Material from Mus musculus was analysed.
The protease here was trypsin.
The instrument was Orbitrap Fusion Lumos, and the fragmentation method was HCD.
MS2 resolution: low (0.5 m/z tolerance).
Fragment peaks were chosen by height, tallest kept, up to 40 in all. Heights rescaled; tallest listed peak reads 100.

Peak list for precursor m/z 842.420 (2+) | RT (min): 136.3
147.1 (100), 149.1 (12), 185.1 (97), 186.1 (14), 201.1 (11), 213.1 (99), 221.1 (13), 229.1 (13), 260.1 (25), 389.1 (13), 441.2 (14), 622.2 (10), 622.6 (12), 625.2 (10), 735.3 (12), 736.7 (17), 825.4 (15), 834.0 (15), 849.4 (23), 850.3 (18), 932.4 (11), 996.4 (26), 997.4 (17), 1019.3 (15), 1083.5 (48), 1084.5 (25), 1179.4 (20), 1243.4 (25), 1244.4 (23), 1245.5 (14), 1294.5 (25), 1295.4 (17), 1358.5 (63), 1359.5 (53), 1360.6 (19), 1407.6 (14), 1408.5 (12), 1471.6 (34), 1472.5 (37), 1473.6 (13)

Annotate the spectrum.
147.1 -> y1; 260.1 -> y2; 849.4 -> y7; 996.4 -> y8; 1083.5 -> y9; 1243.4 -> y10; 622.2 -> y10++; 1358.5 -> y11; 1471.6 -> y12; 213.1 -> b2; 441.2 -> b4; 932.4 -> b8-H2O; 185.1 -> a2; 997.4 -> y8 M+1; 1084.5 -> y9 M+1; 1244.4 -> y10 M+1; 1359.5 -> y11 M+1; 1472.5 -> y12 M+1

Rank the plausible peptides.
1. LVIDC(+57.02)SFDDLM(+15.99)VLK (confidence 99%)

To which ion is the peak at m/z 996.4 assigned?
Ion y8 is the peak at m/z 996.4: the last 8 residues (FDDLMVLK), charge 1+.

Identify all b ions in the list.
b2 and b4.

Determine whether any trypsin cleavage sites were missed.
None.